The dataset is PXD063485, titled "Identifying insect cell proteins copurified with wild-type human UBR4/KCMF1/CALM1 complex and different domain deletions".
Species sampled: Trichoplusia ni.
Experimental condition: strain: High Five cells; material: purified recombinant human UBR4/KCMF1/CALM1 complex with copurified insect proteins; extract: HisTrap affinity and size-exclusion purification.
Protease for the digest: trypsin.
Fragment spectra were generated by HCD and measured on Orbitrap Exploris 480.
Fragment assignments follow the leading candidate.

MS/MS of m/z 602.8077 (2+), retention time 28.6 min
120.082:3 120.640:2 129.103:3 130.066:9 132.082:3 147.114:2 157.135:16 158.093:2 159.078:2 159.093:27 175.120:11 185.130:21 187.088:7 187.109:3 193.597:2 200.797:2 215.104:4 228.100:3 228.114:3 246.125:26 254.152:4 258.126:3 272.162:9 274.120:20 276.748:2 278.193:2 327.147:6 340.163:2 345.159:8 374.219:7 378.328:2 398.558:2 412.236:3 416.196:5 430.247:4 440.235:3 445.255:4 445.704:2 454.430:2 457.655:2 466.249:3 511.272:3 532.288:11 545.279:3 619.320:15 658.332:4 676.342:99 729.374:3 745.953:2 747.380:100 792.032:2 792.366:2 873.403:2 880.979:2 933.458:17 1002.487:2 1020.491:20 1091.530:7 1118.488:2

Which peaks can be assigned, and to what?
157.135: a2; 158.093: y1-NH3; 159.078: internal-AS; 159.093: imm W; 175.120: y1; 185.130: b2; 246.125: internal-SW-CO; 254.152: b3-H2O; 258.126: internal-WA; 272.162: b3; 274.120: internal-SW; 327.147: internal-ASW-H2O; 345.159: internal-ASW; 374.219: y4; 416.196: internal-ASWA; 440.235: b4-H2O; 445.255: y5; 511.272: b5-H2O; 532.288: y6; 619.320: y7; 658.332: y8-H2O; 676.342: y8; 729.374: y9-H2O; 747.380: y9; 933.458: y10; 1002.487: y11-H2O; 1020.491: y11; 1091.530: y12

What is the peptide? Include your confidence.
LASWAGSSAGAAR
ID confidence: high

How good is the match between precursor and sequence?
That is an error of +1.0 ppm, since the calculated m/z is 602.8071.

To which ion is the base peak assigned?
m/z 747.380 = y9; the last 9 residues (AGSSAGAAR), charge 1+.